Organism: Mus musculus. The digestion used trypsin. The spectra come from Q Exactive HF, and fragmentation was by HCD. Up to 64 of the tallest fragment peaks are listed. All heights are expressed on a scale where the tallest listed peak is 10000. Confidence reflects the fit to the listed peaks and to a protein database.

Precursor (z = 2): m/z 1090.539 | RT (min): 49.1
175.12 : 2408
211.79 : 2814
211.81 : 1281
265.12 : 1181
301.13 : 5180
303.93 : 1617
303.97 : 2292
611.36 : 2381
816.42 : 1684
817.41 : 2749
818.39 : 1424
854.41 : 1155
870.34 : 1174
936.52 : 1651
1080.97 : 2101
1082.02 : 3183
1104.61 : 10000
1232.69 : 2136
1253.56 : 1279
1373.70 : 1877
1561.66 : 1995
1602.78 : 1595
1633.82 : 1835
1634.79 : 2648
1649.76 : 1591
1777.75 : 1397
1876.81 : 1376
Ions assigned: 175.12 y(1) | 611.36 y(5) | 936.52 y(8) | 1104.61 y(10) | 1232.69 y(11) | 265.12 b(2) | 1082.02 precursor-NH3²⁺
Proposed peptides:
- TYMMSNGYKPAPLDLSHVR (90%)
Mods: none
Calculated mass: 2179.0554 Da
Explained intensity: 37%
Bond coverage: 6 of 18
Measured neutral mass: 2179.063 Da
Residues whose order the peaks leave open: T1-Y2, M3-Y8, P10-A11, P12-D14, L15-V18